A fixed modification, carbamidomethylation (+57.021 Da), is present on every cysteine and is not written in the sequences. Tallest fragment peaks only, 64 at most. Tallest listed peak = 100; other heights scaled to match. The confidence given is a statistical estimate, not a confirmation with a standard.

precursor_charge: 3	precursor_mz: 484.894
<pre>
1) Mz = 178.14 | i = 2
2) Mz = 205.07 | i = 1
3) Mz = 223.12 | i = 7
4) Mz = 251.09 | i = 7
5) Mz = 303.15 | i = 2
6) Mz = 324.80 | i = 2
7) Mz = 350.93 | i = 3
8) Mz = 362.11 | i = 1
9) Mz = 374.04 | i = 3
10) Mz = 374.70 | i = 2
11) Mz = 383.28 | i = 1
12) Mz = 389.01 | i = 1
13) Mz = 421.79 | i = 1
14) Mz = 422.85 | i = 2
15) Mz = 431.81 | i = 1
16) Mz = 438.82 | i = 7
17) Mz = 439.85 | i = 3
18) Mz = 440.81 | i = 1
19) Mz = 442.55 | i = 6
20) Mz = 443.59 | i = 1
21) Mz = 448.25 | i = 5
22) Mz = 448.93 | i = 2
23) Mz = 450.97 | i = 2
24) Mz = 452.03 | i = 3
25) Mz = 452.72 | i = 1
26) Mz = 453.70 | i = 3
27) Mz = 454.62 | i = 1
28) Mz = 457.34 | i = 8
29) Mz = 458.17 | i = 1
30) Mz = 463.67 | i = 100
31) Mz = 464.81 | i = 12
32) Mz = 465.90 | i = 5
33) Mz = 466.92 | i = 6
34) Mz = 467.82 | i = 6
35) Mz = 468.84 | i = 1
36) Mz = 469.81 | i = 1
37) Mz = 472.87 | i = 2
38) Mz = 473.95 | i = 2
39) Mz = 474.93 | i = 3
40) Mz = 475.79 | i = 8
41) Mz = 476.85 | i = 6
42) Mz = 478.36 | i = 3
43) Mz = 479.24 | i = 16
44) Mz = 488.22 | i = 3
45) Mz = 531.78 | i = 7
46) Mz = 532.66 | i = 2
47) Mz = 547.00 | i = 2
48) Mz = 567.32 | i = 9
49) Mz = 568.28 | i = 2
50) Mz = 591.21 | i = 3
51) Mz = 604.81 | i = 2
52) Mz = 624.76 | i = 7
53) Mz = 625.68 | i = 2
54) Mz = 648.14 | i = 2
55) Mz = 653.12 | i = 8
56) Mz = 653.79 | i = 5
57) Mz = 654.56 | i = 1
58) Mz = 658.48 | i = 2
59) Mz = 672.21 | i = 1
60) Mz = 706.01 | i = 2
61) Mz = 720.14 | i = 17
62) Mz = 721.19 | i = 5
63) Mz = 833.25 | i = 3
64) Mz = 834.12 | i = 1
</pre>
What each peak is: 438.82 y7++ | 488.22 y8++ +V | 531.78 y9++ +S | 567.32 y10++ +A | 478.36 b5 | 453.70 b9++
Candidate: M(ox)GDASVEVTDEKR [99%]
Mods: oxidation on M1
Elemental formula: C57H97N17O25S
Theoretical neutral mass: 1451.6562 Da
Explained intensity: 9%
Backbone bonds with an ion: 5 of 12
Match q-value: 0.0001
Neutral mass: 1451.660 Da

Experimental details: Cleavage enzyme: trypsin. Fragmentation: CID. Expect fragment mass errors of up to 0.5 m/z.